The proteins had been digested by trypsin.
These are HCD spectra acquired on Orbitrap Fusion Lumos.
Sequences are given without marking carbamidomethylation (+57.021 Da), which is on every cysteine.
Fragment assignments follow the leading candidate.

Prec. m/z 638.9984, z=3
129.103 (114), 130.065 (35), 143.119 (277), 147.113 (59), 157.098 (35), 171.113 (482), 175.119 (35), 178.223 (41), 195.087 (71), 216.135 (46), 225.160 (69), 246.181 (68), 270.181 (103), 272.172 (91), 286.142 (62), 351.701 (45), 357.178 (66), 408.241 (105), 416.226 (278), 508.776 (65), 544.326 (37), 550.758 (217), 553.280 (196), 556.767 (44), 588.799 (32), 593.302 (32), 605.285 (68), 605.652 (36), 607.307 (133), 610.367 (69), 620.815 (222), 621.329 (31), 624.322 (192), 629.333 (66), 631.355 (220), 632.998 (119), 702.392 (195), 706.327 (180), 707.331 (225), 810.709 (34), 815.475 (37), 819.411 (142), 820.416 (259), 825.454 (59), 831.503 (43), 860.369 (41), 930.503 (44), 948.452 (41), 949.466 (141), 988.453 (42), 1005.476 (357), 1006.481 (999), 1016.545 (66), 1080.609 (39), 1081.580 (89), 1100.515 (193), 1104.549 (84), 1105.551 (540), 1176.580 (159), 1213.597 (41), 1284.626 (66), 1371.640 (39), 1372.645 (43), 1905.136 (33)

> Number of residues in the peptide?
17 residues long.

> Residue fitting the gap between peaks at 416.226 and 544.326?
For a gap of 128.100, the match is lysine (K), with residue mass 128.095.

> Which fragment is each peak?
- 175.119: y1 +R
- 416.226: y4 +PGS
- 544.326: y5 +K
- 631.355: y6 +S
- 702.392: y7 +A
- 351.701: y7^2
- 815.475: y8 +L
- 408.241: y8^2
- 930.503: y9 +D
- 825.454: b7
- 1100.515: b9 +CD
- 550.758: b9^2
- 1213.597: b10 +L
- 607.307: b10^2
- 1284.626: b11 +A
- 1371.640: b12 +S
- 593.302: y11-H2O^2
- 171.113: a2
- 270.181: a3
- 632.998: precursor-H2O^3
- 1372.645: b12 isotope

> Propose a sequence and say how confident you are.
TPVREELCDLASKPGSR
P(correct): 99%
Looks chimeric with: VAVGELTDEDVK [z=2] - y1 147.113, y2 246.181, y6 706.327, y7 819.411, y8 948.452, y9 1005.476, y10 1104.549